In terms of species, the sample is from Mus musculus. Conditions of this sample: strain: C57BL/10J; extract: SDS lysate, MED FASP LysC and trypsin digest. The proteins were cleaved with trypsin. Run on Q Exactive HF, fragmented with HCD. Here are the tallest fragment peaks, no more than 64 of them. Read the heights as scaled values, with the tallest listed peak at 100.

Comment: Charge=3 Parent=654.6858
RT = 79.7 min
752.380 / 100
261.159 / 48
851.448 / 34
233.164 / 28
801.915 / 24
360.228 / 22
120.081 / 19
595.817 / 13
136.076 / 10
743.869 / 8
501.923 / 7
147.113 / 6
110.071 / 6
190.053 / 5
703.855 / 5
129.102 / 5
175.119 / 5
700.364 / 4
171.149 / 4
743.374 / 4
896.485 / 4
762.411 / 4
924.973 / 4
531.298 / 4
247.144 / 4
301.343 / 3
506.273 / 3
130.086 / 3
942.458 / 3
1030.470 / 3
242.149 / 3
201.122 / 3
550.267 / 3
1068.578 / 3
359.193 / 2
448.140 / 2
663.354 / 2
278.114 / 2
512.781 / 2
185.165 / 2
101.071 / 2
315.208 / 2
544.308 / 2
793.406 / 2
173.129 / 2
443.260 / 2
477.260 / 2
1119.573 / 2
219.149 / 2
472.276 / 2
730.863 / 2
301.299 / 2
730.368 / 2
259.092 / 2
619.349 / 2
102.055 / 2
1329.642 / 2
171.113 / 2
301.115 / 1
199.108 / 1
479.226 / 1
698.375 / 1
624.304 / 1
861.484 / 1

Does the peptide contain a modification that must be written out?
No modifications to list.

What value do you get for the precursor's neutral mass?
From (m/z − 1.00728) × 3 we get 1961.036 Da.

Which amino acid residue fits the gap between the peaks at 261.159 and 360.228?
Observed difference: 99.069. Matching residue: valine (V). Residue mass: 99.068.

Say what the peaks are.
y1	175.119
y4	506.273
y9^2	531.298
y10^2	595.817
y12^2	703.855
y13^2	752.380
y14^2	801.915
y15^2	851.448
b2	261.159
b3	360.228
y13-18^2	743.374
y13-17^2	743.869
y14-17^2	793.406
a2	233.164
PT-28 internal	171.113
PT internal	199.108
FV-28 internal	219.149
FV internal	247.144
immonium Q	101.071
immonium E	102.055
immonium F	120.081
immonium Y	136.076

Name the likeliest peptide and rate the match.
LFVVPTDESQARIPYAR, probability 99%

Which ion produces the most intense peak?
Peak at m/z 752.380, assigned y13^2: the last 13 residues (PTDESQARIPYAR), charge 2+.

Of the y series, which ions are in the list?
y1, y4, y9, y10, y12, y13, y14 and y15.